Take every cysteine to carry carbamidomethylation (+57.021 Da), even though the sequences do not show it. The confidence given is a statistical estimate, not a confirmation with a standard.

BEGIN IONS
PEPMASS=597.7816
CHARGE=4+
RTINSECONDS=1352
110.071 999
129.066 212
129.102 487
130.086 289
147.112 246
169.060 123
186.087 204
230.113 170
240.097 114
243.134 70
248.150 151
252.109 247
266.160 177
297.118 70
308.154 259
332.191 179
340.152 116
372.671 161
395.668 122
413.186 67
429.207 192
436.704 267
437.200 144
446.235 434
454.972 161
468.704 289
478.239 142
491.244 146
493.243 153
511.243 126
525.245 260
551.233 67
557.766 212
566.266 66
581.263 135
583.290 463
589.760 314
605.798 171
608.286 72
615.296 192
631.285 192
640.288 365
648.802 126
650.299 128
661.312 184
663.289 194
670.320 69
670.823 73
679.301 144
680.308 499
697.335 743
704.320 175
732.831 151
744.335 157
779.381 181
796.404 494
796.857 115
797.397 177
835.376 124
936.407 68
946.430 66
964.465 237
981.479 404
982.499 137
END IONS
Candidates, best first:
#1 HKM[Oxidation]EHEQIETQGQVNHNGQK (high, 99%)
Molecular formula: C97H154N34O35S
Precursor mass error: -2.7 ppm
Share of listed intensity explained: 76%
Cleavages seen: 14 of 19
Protein: ADP-ribosylation factor-like protein 13B (ARL13B, Q3SXY8)
Taxon: Homo sapiens
Assignments: 110.07 is H immonium, 129.10 is y1-H2O, 130.09 is y1-NH3, 147.11 is y1, 186.09 is int. QG, 230.11 is int. TQ, 243.13 is int. IE, 248.15 is b2-H2O, 252.11 is int. NH, 266.16 is b2, 332.19 is y3, 340.15 is b5 2+, 395.67 is b6-H2O 2+, 429.21 is y4-NH3, 446.24 is y4, 468.70 is b7 2+, 478.24 is b4-CH4SO, 491.24 is y9 2+, 525.25 is b8 2+, 566.27 is y5-NH3, 583.29 is y5, 589.76 is b9 2+, 605.80 is y11 2+, 615.30 is b5-CH4SO, 631.29 is b10-H2O 2+, 640.29 is b10 2+, 661.31 is y12-H2O 2+, 670.32 is y12 2+, 670.82 is y12 2+ 13C, 679.30 is b5, 680.31 is y6-NH3, 697.34 is y6, 704.32 is b11 2+, 732.83 is b12 2+, 744.34 is b6-CH4SO, 779.38 is y7-NH3, 796.40 is y7, 796.86 is b13 2+, 936.41 is b7, 964.47 is y9-NH3, 981.48 is y9

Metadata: Source species: Homo sapiens. For digestion, trypsin was used. Peptide fragmentation: HCD.